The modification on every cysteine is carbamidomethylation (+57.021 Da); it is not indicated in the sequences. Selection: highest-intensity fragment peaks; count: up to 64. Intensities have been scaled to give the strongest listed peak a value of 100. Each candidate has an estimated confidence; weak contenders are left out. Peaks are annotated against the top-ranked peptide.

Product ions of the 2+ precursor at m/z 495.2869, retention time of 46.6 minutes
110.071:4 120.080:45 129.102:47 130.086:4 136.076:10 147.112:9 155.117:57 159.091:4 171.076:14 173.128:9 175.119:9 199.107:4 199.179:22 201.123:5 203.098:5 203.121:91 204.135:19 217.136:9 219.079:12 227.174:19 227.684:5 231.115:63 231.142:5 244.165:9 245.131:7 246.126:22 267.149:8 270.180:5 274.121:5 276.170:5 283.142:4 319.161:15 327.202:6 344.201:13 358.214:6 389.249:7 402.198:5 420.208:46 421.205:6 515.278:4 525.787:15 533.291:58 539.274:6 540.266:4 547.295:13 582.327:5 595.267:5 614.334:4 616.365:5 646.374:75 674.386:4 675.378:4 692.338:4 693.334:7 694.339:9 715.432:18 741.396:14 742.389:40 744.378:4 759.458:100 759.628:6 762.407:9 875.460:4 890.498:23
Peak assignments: 147.11 is y1+, 204.14 is y2+, 319.16 is y3+, 420.21 is y4+, 533.29 is y5+, 267.15 is y5++, 646.37 is y6+, 759.46 is y7+, 890.50 is y8+, 231.12 is b2+, 344.20 is b3+, 129.10 is y1-H2O+, 130.09 is y1-NH3+, 402.20 is y4-H2O+, 515.28 is y5-H2O+, 203.12 is a2+, 199.18 is internal IL-CO, 217.14 is internal MI-CO, 227.17 is internal IL, 245.13 is internal MI, 358.21 is internal MIL
Sequences that fit:
1) VMILITDGK (prob. 99%)
Elemental formula: C44H80N10O13S
Calculated mass: 988.5627 Da
Mass error: -3.5 ppm
Intensity explained: 60%
Cleavages seen: 8 of 8
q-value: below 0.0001
Species: Homo sapiens
Residues whose order the peaks leave open: none

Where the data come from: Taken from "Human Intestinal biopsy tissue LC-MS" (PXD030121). Species sampled: Homo sapiens. Experimental condition: material: colon biopsy tissue; clinical group: severe ulcerative colitis; treatment: none (no infliximab history). The sample was digested using trypsin. Fragmentation: HCD; instrument: Orbitrap Exploris 480.